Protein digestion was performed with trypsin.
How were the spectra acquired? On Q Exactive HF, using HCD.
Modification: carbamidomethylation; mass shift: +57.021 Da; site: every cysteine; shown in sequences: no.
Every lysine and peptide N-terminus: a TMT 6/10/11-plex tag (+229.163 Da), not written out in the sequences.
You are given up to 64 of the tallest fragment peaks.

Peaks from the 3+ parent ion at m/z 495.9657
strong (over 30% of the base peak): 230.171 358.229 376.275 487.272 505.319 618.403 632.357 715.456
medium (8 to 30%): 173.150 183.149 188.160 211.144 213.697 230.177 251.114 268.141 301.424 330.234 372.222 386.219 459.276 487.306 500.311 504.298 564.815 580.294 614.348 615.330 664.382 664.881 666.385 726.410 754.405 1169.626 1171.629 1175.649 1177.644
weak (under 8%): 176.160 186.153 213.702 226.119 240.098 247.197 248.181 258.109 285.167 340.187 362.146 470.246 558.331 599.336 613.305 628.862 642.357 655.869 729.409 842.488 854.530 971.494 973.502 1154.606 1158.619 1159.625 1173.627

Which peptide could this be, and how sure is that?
{"QEQRPLEK": 0.99}

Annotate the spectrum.
internal-PL-CO 183.15
internal-PL 211.14
whole tag 230.17
internal-EQ-H2O 240.10
internal-EQ 258.11
internal-QR 285.17
a(1) 330.23
internal-PLE 340.19
b(1) 358.23
y(1) 376.28
b(4)++ 386.22
a(2) 459.28
b(2)-NH3 470.25
b(2) 487.27
y(2)-H2O 487.31
y(6)++ 500.31
y(2) 505.32
b(3) 615.33
y(3) 618.40
y(4) 715.46
b(4)-NH3 754.41
y(5)-NH3 854.53

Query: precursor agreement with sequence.
Calculated m/z 495.9645 implies an error of +2.4 ppm.

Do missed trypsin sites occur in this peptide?
It has none.

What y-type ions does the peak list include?
y1, y2, y3, y4 and y6.

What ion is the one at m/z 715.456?
The annotation at m/z 715.456 is y(4), which stands for the last 4 residues (PLEK), charge 1+.